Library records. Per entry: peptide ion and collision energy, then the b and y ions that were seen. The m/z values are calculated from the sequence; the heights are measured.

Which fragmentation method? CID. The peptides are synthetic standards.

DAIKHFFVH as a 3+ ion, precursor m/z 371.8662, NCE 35
156.077  0.16 y1
187.071  0.15 b2
255.145  0.08 y2
275.145  0.43 y4^2+
283.158  0.13 b5^2+
300.155  0.03 b3
343.674  0.21 y5^2+
356.692  0.16 b6^2+
402.214  0.21 y3
407.722  0.26 y6^2+
430.227  0.04 b7^2+
464.264  1.00 y7^2+
479.761  0.08 b8^2+
499.782  0.16 y8^2+
549.282  0.21 y4
565.309  0.06 b5
686.341  0.17 y5

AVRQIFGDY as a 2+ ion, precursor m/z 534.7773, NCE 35
171.113  0.03 b2
182.081  0.31 y1
297.108  0.16 y2
327.214  0.13 b3
354.130  0.30 y3
358.216  0.07 b6^2+
386.727  0.03 b7^2+
444.240  0.96 b8^2+
449.725  0.04 y7^2+
455.272  0.16 b4
499.259  0.10 y8^2+
501.198  0.65 y4
568.357  0.87 b5
614.282  0.05 y5
715.425  1.00 b6
742.341  0.11 y6
772.446  0.25 b7
887.473  0.66 b8
898.442  0.19 y7

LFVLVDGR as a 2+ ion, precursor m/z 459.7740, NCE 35
232.140  0.06 y2
261.160  0.58 b2
329.698  0.05 y6^2+
347.167  0.18 y3
360.228  0.43 b3
446.236  0.45 y4
473.312  0.18 b4
559.320  0.55 y5
572.381  0.14 b5
658.388  1.00 y6
687.408  0.04 b6
805.457  0.02 y7

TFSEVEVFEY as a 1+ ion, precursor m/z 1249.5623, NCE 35
458.192  0.01 y3
557.261  0.02 y4
564.266  0.05 b5
686.303  0.07 y5
693.309  0.14 b6
785.372  0.04 y6
792.377  0.28 b7
939.446  0.21 b8
1001.446  0.03 y8
1068.488  1.00 b9

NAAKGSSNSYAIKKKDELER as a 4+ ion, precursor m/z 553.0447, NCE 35
175.119  0.02 y1
186.087  0.04 b2
257.124  0.05 b3
365.678  0.01 b8^2+
386.900  0.03 y9^3+
395.209  0.04 y6^2+
409.194  0.03 b9^2+
410.579  0.09 y10^3+
417.246  0.04 y3
459.256  0.07 y7^2+
464.933  0.09 y11^3+
474.256  0.02 b14^3+
493.944  0.13 y12^3+
523.304  0.16 y8^2+
526.244  0.03 b11^2+
529.273  0.04 b6
531.958  0.03 y13^3+
546.288  0.02 y4
555.297  0.02 b16^3+
560.969  0.07 y14^3+
579.846  0.25 y9^2+
582.786  0.03 b12^2+
589.979  0.09 y15^3+
598.311  0.06 b17^3+
608.987  0.79 y16^3+
615.364  0.34 y10^2+
616.305  0.40 b7
646.833  0.02 b13^2+
651.685  0.36 y17^3+
661.315  0.14 y5
675.364  1.00 y18^3+
679.020  0.06 b19^3+
696.896  0.19 y11^2+
699.043  0.09 y19^3+
710.881  0.04 b14^2+
730.348  0.04 b8
740.412  0.24 y12^2+
789.410  0.07 y6
797.433  0.05 y13^2+
817.380  0.05 b9
832.442  0.02 b16^2+
840.949  0.05 y14^2+
884.465  0.01 y15^2+
912.976  0.14 y16^2+
917.505  0.03 y7

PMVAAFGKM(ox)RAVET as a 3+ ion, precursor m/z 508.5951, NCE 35
229.101  0.09 b2
328.169  0.09 b3
361.679  0.06 y6^2+
399.206  0.12 b4
401.718  0.03 b8^2+
454.237  0.09 y8^2+
470.243  0.12 b5
475.235  0.06 b9^2+
527.771  0.12 y9^2+
553.286  0.06 b10^2+
563.290  0.39 y10^2+
575.315  0.06 y5
588.804  0.09 b11^2+
598.808  0.09 y11^2+
617.312  0.06 b6
638.339  0.27 b12^2+
648.342  0.67 y12^2+
702.860  1.00 b13^2+
713.863  0.21 y13^2+
722.350  0.06 y6

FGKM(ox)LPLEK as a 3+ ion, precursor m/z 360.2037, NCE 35
147.113  0.05 y1
240.617  0.05 b4^2+
243.650  0.45 y4^2+
276.155  0.05 y2
297.159  0.37 b5^2+
300.192  0.02 y5^2+
333.192  0.05 b3
345.686  0.10 b6^2+
389.239  0.24 y3
402.228  0.06 b7^2+
437.757  0.08 y7^2+
466.268  0.42 y8^2+
466.749  0.40 b8^2+
480.228  0.08 b4
486.292  1.00 y4
593.312  0.15 b5
599.376  0.03 y5
746.412  0.02 y6